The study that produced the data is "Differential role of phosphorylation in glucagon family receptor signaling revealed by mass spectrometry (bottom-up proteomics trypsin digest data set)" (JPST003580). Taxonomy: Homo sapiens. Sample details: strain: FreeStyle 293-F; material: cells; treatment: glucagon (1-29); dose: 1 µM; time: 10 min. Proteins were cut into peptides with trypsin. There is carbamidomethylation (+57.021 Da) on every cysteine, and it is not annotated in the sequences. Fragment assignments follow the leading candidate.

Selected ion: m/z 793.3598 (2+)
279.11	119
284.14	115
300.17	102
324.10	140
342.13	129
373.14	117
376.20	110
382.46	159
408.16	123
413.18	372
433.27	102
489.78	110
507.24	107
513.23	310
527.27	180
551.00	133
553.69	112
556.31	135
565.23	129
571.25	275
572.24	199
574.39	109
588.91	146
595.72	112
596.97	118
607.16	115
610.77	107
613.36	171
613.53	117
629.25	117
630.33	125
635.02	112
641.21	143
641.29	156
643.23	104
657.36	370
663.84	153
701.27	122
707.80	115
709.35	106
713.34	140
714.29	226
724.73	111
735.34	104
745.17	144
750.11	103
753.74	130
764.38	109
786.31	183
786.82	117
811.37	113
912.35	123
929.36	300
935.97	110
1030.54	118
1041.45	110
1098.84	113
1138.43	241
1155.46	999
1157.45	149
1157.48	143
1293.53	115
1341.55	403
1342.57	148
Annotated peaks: 657.36 y5 | 571.25 b5 | 929.36 b8 +NED | 1155.46 b10 +PE | 1341.55 b11 +W | 1138.43 b10-NH3 | 342.13 int. EDP | 513.23 int. PTANE
Putative IDs:
1. WDPTANEDPEWIL	0.65